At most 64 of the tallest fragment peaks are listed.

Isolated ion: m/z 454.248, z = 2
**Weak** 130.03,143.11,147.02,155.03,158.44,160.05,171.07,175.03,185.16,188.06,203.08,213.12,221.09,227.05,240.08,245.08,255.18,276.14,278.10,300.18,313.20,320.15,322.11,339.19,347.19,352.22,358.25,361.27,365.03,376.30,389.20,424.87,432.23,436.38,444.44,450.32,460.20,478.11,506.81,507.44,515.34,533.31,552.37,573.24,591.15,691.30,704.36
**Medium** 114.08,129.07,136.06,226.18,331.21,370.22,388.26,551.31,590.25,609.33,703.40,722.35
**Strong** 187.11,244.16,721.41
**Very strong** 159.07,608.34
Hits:
  SVIGYGSPK (99%)
PTMs: none; Backbone bonds with an ion: 7 of 8; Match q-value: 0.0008; Observed mass: 906.481 Da; Order taken from the database: S1-V2
Fragment ions:
129.07,y1-H2O
136.06,imm(Y)
147.02,y1
159.07,a2
187.11,b2
226.18,y2-H2O
244.16,y2
276.14,y5^2
331.21,y3
361.27,y7^2
370.22,y4-H2O
388.26,y4
389.20,y4 isotope
551.31,y5
552.37,y5 isotope
590.25,y6-H2O
591.15,y6-H2O isotope
608.34,y6
609.33,y6 isotope
703.40,y7-H2O
721.41,y7
722.35,y7 isotope

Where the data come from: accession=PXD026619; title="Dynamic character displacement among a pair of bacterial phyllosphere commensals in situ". Organisms in this study: Rhizobium sp. Leaf68 and Sphingomonas sp. Leaf257. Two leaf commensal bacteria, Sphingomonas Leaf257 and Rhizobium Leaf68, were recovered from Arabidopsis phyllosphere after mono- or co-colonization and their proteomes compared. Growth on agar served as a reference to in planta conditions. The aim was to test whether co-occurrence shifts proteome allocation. The peptides come from proteins digested with trypsin. Recorded with HCD fragmentation (instrument: Orbitrap Fusion). Fragment masses are of low resolution, good to about 0.5 m/z.